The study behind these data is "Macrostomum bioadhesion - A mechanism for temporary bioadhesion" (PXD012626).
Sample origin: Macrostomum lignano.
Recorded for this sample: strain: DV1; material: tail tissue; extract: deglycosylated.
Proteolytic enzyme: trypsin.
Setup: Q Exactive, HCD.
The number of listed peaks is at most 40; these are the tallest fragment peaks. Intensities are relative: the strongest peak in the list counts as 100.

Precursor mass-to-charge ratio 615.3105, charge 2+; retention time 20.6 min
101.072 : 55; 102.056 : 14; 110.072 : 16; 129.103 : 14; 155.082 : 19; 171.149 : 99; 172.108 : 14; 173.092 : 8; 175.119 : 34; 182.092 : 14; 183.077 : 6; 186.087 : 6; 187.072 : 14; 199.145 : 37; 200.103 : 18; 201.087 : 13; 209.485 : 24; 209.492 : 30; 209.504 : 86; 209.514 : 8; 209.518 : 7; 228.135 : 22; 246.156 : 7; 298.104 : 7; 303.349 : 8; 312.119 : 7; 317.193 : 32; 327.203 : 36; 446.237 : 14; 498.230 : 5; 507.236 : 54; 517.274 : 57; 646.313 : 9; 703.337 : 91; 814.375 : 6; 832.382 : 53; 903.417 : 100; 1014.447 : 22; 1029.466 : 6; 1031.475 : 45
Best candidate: VVQAEGEAEAAR
Estimated confidence: 99%
Close rivals: none in contention
Formula: C50H84N16O20 | Order taken from the database: none
Annotated peaks: Q immonium at 101.072, E immonium at 102.056, a2 at 171.149, int(QA-CO) at 172.108, int(AE-CO) at 173.092, y1 at 175.119, int(AE-H2O) at 183.077, int(EG) at 187.072, b2 at 199.145, int(QA) at 200.103, int(AE) at 201.087, int(VQ) at 228.135, y2 at 246.156, y3 at 317.193, b3 at 327.203, y4 at 446.237, y10-H2O 2+ at 507.236, y5 at 517.274, y6 at 646.313, y7 at 703.337, y8-H2O at 814.375, y8 at 832.382, y9 at 903.417, y10-NH3 at 1014.447, y10 at 1031.475